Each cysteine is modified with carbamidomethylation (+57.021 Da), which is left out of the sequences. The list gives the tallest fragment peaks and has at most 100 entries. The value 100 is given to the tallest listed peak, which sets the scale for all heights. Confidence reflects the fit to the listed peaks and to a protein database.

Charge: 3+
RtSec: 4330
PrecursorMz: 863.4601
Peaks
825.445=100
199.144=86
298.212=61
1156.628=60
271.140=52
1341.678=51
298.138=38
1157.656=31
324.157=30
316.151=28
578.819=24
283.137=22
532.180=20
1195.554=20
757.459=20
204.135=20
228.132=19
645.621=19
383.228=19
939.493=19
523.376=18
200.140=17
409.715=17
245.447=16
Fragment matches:
204.135 y(2) +GK
1156.628 y(11)
578.819 y(11)^2+
316.151 b(3) +ESV
825.445 b(8)
939.493 b(9) +N
298.138 b(3)-H2O
324.157 int(PPE)
383.228 int(APTL)
Plausible peptides:
  ESVIIDPANPPEVAPTLQSQINAGK [0.60]
  something else [0.40]

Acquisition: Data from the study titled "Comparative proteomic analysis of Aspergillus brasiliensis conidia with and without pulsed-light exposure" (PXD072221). Origin (species): Aspergillus brasiliensis CBS 101740. Recorded for this sample: strain: CBS 101740; material: conidia; treatment: pulsed light; dose: 1.24 J/cm2. Enzyme used for proteolysis: trypsin. Tandem mass spectra were obtained on Q Exactive HF.